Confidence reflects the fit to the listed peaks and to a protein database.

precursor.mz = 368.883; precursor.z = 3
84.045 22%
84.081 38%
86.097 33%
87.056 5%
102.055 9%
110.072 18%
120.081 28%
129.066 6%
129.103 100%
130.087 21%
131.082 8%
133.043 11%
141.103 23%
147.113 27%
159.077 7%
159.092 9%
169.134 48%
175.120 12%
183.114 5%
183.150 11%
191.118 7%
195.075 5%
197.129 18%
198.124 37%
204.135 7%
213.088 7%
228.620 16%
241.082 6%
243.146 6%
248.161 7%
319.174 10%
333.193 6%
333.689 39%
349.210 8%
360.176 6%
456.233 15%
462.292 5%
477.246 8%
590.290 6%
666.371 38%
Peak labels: imm(K-NH3) = 84.081; imm(L/I) = 86.097; a1 = 87.056; imm(H) = 110.072; y1 = 175.120; y4²⁺ = 228.620; b2 = 243.146; y3 = 319.174; y6²⁺ = 333.689; y4 = 456.233; y6 = 666.371
Possible sequences:
- (+57.02)-GKPVPIHGSR (confidence 0.70)
- something else (confidence 0.30)

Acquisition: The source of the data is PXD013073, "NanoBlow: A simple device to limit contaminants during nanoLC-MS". Origin (species): Mus musculus. Sample details: material: brain tryptic digest; dose: 100 ng peptide injected. The protease here was trypsin. Instrument and fragmentation method: Q Exactive, HCD.